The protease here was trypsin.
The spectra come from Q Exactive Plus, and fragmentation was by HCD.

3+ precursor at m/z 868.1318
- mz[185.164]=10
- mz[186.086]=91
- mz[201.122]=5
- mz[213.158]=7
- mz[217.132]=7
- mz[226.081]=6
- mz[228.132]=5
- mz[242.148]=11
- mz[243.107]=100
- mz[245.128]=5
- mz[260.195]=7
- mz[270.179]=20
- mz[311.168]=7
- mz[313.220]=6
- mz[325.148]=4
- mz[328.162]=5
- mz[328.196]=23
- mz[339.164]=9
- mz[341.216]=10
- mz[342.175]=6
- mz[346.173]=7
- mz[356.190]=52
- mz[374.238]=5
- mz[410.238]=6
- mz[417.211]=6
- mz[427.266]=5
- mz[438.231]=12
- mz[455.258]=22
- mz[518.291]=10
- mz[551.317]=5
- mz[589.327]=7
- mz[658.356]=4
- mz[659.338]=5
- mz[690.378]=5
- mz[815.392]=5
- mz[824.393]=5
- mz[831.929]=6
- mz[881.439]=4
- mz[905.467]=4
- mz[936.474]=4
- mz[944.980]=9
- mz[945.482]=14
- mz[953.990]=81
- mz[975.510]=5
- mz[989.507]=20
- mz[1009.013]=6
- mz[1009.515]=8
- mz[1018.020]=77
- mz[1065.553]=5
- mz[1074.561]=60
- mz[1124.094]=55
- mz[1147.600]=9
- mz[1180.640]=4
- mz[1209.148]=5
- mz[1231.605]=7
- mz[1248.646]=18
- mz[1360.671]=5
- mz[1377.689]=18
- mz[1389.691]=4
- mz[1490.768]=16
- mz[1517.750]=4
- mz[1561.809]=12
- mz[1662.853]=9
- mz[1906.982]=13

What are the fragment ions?
260.195 (y2+), 374.238 (y3+), 518.291 (y5+), 589.327 (y6+), 690.378 (y7+), 975.510 (y9+), 1147.600 (y11+), 1248.646 (y12+), 1377.689 (y13+), 1490.768 (y14+), 1561.809 (y15+), 1662.853 (y16+), 831.929 (y16++), 905.467 (y17++), 1906.982 (y18+), 953.990 (y18++), 989.507 (y19++), 1018.020 (y20++), 1074.561 (y21++), 1124.094 (y22++), 1180.640 (y23++), 1209.148 (y24++), 186.086 (b2+), 243.107 (b3+), 356.190 (b4+), 455.258 (b5+), 1360.671 (y13-NH3+), 944.980 (y18-H2O++), 945.482 (y18-NH3++), 1009.013 (y20-H2O++), 1009.515 (y20-NH3++), 1065.553 (y21-H2O++), 226.081 (b3-NH3+), 339.164 (b4-NH3+), 438.231 (b5-NH3+), 551.317 (b6-NH3+), 328.196 (a4+), 427.266 (a5+), 185.164 (internal-IV-CO), 213.158 (internal-IV), 217.132 (internal-PF-CO), 228.132 (internal-NI), 242.148 (internal-AGI), 245.128 (internal-PF), 270.179 (internal-GIV), 328.162 (internal-PFT-H2O), 341.216 (internal-AGIV), 346.173 (internal-PFT), 417.211 (internal-APFT), 659.338 (internal-PFTALE)

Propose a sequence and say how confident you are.
1) NAGIVIGAPFTALETATRETAGSNIK (0.99)

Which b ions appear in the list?
b2, b3, b4 and b5.

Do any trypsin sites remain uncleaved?
1 found, after R18.